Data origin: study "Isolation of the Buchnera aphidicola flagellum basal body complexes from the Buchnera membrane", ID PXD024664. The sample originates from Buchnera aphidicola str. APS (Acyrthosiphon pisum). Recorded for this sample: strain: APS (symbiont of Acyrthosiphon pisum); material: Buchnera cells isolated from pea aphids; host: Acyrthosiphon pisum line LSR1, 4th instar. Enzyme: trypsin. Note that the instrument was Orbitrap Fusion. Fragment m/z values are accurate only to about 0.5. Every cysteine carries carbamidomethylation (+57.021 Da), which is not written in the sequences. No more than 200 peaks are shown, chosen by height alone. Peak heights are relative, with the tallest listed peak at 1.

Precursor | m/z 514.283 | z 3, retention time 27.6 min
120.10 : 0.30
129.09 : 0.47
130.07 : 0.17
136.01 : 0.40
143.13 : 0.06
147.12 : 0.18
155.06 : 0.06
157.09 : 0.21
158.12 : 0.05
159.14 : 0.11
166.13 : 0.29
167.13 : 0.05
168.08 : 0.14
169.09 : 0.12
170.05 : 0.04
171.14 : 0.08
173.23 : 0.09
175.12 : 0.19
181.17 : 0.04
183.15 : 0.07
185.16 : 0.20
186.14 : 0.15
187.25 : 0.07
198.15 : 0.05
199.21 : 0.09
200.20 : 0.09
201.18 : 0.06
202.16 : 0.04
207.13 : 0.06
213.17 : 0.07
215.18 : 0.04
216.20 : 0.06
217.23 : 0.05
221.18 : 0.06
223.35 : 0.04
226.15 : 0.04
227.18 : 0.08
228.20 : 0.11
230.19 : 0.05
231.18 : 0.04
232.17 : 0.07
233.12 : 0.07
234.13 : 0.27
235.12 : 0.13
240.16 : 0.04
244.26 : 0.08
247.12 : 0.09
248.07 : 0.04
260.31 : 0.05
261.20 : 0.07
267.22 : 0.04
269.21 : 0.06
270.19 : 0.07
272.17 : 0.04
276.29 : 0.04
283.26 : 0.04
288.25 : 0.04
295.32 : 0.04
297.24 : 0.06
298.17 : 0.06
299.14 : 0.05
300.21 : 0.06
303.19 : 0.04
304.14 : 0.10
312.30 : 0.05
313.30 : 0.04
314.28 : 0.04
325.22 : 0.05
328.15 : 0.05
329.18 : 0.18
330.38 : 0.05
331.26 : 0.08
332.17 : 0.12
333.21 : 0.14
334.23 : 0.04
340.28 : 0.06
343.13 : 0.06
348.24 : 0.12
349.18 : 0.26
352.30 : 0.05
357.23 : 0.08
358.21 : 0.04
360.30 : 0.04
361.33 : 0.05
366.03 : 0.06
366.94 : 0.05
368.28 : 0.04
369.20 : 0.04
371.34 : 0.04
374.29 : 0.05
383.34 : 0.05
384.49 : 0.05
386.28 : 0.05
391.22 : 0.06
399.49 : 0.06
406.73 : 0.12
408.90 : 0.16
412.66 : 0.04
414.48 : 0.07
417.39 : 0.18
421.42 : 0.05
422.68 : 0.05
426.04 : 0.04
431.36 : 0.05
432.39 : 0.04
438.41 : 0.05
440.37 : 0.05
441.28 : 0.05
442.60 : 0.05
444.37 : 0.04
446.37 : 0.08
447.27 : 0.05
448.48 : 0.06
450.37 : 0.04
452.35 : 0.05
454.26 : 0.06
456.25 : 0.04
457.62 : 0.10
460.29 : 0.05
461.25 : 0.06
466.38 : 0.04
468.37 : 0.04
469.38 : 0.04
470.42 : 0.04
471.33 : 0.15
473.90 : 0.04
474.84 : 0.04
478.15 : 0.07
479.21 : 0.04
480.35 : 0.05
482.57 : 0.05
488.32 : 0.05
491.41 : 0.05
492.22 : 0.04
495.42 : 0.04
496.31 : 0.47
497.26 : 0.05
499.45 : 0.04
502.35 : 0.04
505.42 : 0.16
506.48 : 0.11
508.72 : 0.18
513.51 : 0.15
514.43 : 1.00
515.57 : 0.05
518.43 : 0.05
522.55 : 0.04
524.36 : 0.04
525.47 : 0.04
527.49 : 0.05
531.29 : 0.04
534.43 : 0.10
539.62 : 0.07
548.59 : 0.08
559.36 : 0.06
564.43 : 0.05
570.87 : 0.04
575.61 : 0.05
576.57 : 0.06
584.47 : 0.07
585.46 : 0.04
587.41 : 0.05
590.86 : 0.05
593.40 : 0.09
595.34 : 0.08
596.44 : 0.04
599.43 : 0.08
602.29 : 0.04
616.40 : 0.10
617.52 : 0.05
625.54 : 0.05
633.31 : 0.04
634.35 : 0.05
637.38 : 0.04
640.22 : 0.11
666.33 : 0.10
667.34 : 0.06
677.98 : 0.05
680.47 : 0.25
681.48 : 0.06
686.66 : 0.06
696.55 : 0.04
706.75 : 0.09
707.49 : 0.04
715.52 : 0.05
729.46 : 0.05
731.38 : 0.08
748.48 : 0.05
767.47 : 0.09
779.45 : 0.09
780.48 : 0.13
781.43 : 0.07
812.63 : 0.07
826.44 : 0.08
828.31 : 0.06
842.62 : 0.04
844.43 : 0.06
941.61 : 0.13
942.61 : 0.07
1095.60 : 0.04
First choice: KFDKDNISFIVSK
Posterior probability: 99%
Elemental formula: C71H113N17O21; Calculated monoisotopic mass: 1539.8297 Da; Share of listed intensity explained: 12%; Bond coverage: 8 of 12; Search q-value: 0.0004; Protein: Trigger factor (tig, P57546); Residues: 181-193; Order not fixed by the main ion series: K1-D3, K4-D5, N6-I7
Identified fragments:
y1 147.12
y2 234.13
y3 333.21
y4 446.37
y5 593.40
y6 680.47
b3 391.22
b5 634.35
b9 1095.60
y1-H2O 129.09
immonium F 120.10
y6+i 681.48